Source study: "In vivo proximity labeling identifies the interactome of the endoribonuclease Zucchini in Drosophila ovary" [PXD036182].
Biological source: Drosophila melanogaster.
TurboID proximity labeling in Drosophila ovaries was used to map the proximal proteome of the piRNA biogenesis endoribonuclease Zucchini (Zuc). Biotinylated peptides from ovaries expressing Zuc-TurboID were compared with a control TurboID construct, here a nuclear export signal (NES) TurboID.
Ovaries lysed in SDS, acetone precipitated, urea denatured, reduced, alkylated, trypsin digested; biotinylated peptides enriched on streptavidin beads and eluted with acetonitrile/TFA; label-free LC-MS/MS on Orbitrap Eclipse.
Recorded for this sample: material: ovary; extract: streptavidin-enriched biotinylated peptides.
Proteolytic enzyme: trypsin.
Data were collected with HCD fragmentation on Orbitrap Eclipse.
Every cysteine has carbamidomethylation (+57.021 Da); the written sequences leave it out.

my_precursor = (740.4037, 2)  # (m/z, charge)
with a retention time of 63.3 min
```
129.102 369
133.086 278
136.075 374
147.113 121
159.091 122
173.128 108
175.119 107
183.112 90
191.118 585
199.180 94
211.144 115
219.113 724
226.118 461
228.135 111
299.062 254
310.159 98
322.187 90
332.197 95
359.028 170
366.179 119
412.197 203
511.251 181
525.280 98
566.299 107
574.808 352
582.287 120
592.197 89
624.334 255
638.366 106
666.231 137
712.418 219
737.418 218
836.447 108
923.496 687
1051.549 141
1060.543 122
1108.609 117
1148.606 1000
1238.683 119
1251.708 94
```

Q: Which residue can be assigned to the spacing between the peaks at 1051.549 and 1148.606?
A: The observed gap, 97.057, agrees with the residue mass of proline (P), 97.053.

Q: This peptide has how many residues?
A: Length: 12 residues.

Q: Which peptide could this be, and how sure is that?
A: AFLPQWLINSYK
Confidence: 99%

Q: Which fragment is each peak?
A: [(129.102, "y1-H2O"), (136.075, "imm(Y)"), (147.113, "y1"), (159.091, "imm(W)"), (191.118, "a2"), (211.144, "int(LP)"), (219.113, "b2"), (226.118, "int(PQ)"), (228.135, "int(IN)"), (332.197, "b3"), (412.197, "int(PQW)"), (511.251, "y4"), (525.280, "int(LPQW)"), (566.299, "y9-NH3(2+)"), (574.808, "y9(2+)"), (624.334, "y5"), (638.366, "int(PQWLI)"), (737.418, "y6"), (923.496, "y7"), (1051.549, "y8"), (1148.606, "y9")]